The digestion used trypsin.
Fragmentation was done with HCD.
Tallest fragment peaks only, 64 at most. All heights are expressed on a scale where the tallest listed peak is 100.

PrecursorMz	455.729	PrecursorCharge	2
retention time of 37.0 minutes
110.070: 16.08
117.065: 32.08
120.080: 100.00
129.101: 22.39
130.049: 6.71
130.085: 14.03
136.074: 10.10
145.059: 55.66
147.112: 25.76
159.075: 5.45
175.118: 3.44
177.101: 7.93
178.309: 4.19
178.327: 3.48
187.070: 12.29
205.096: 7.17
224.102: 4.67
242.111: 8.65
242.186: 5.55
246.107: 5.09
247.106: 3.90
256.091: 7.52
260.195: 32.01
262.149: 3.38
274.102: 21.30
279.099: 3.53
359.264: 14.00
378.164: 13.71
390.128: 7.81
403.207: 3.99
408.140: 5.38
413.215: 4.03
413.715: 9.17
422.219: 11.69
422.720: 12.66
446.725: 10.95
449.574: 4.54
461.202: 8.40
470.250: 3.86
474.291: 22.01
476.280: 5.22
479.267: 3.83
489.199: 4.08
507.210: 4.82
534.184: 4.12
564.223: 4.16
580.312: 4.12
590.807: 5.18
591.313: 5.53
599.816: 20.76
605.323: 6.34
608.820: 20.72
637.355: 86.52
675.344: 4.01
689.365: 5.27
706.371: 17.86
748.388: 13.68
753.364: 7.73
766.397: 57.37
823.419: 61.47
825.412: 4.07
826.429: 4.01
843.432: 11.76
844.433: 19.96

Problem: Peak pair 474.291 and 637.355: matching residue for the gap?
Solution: Peak-to-peak difference 163.064; matches tyrosine (Y), residue mass 163.063.

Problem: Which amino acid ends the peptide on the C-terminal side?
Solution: Lysine (K).

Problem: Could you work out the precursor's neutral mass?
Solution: First m/z − 1.00728, then × 2: 909.443 Da.

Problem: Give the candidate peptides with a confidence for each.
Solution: SGEYDVLK
ID confidence: 99%

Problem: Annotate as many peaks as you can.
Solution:
y1 147.11
y2 260.20
y3 359.26
y4 474.29
y5 637.36
y6 766.40
y7 823.42
b2 145.06
b3 274.10
y1-H2O 129.10
y1-NH3 130.09
y2-H2O 242.19
y6-H2O 748.39
y7-H2O^2 403.21
b3-H2O 256.09
b5-H2O 534.18
a2 117.07
a3 246.11
parent-H2O^2 446.73
int(GE-CO) 159.08
int(GE) 187.07
int(YD) 279.10
int(YDV) 378.16
int(EYD-H2O) 390.13
int(EYD) 408.14
int(EYDV) 507.21
imm(Y) 136.07
Probably mixed in: FGTTIHTETISR [z=3] - y1 175.12, b2 205.10, y2 262.15, y4 476.28, y5 605.32, y6 706.37, y7 843.43